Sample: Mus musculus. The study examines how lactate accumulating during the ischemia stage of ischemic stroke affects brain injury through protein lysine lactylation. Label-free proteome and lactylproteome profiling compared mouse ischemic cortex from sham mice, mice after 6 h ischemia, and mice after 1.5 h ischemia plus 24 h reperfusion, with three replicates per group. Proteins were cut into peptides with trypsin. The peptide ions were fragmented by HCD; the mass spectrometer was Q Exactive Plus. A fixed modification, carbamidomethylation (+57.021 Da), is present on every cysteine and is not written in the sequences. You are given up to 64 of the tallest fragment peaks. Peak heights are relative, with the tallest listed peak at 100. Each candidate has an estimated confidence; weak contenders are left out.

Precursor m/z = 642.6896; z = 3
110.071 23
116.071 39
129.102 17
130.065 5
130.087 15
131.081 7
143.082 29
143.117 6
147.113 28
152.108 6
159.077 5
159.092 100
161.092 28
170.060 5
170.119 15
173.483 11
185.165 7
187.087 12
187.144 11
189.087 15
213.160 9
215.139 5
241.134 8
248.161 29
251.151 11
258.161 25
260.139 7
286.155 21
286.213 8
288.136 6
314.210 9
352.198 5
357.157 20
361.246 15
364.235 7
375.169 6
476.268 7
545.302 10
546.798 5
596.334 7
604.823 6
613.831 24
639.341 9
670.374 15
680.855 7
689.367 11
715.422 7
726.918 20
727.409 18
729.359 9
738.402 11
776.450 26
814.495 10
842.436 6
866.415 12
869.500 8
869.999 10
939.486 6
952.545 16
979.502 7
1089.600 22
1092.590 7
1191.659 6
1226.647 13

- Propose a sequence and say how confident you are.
  STWVILHHK(+86.04)VYDLTK
Conf.: probable

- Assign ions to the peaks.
  110.071 immonium H | 116.071 y2-NH3^2 | 129.102 y1-H2O | 130.087 y1-NH3 | 147.113 y1 | 159.092 immonium W | 161.092 a2 | 185.165 internal VI-CO | 187.144 internal LT-CO | 189.087 b2 | 213.160 internal VI | 215.139 internal LT | 248.161 y2 | 251.151 internal LH | 258.161 internal WV-CO | 260.139 internal TW-CO | 286.155 internal WV | 286.213 internal K(+86.04)V-CO | 288.136 internal TW | 314.210 internal K(+86.04)V | 352.198 internal HK(+86.04) | 357.157 b3-H2O | 361.246 y3 | 364.235 internal ILH | 375.169 b3 | 476.268 y4 | 545.302 y8^2 | 604.823 y9-H2O^2 | 613.831 y9^2 | 639.341 y5 | 670.374 y10^2 | 726.918 y11^2 | 738.402 y6 | 776.450 y12^2 | 869.500 y13^2 | 869.999 y13^2 13C | 952.545 y7 | 1089.600 y8 | 1226.647 y9

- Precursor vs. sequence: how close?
  We calculate m/z 642.6876, so the error is +3.1 ppm.

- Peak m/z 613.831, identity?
  You are looking at y9^2 at m/z 613.831, which corresponds to the last 9 residues (HHKVYDLTK), charge 2+.

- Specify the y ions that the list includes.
  y1, y2, y3, y4, y5, y6, y7, y8, y9, y10, y11, y12 and y13.